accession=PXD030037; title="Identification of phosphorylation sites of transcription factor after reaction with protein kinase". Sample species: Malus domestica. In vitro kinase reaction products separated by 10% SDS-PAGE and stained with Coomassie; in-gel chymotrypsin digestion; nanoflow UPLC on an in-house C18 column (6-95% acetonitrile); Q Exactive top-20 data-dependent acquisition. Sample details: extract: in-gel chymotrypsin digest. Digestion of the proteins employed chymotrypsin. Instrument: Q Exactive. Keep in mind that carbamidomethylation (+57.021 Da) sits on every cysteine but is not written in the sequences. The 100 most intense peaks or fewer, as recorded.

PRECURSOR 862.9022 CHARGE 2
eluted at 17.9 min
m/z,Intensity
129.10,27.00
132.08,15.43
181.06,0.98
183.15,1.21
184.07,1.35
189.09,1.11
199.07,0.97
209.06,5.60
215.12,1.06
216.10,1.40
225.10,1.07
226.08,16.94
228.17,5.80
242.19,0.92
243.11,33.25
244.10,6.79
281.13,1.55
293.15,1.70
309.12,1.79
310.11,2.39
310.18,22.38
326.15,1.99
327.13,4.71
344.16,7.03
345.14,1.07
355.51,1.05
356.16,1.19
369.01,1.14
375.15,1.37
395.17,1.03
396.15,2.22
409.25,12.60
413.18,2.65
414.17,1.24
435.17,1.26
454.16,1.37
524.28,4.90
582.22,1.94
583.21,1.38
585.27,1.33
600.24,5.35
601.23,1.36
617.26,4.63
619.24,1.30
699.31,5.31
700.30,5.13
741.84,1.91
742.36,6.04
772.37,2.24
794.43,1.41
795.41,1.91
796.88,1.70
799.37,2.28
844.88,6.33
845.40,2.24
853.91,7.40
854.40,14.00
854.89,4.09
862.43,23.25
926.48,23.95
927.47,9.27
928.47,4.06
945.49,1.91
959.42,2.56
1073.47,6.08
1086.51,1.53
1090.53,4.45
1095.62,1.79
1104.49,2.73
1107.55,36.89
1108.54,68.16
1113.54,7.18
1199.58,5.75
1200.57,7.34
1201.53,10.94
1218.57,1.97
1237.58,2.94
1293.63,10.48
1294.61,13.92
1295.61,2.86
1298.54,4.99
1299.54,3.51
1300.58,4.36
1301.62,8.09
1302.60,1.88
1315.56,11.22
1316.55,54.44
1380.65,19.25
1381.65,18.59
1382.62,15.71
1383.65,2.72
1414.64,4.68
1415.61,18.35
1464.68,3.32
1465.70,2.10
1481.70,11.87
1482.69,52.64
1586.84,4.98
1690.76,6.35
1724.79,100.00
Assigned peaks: [(310.18, "y2"), (409.25, "y3"), (524.28, "y4"), (795.41, "y6"), (1108.54, "y9"), (1237.58, "y10"), (1294.61, "y11"), (1482.69, "y13"), (741.84, "y13^2"), (243.11, "b2"), (344.16, "b3"), (617.26, "b6"), (1086.51, "b10"), (1201.53, "b11"), (1316.55, "b12"), (1415.61, "b13"), (772.37, "b14^2"), (293.15, "y2-NH3"), (1090.53, "y9-H2O"), (1464.68, "y13-H2O"), (796.88, "y14-H2O^2"), (225.10, "b2-H2O"), (226.08, "b2-NH3"), (326.15, "b3-H2O"), (327.13, "b3-NH3"), (413.18, "b4-H2O"), (414.17, "b4-NH3"), (600.24, "b6-NH3"), (1298.54, "b12-H2O"), (699.31, "b13-H2O^2"), (215.12, "a2"), (854.40, "prec-NH3^2"), (1724.79, "prec"), (189.09, "internal TS"), (228.17, "internal VK"), (375.15, "internal TSGE"), (585.27, "internal PSERN[Deamidated]"), (700.30, "internal PSERN[Deamidated]D"), (854.89, "prec-NH3^2 iso1"), (1295.61, "y11 iso1"), (1299.54, "b12-H2O iso1")]
Peptide call: NQTSGEPSERN[Deamidated]DVKY
Probability correct: 99%
Precursor error: +14.4 ppm
Backbone bonds with an ion: 11 of 14
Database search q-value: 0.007
Measured neutral mass: 1723.790 Da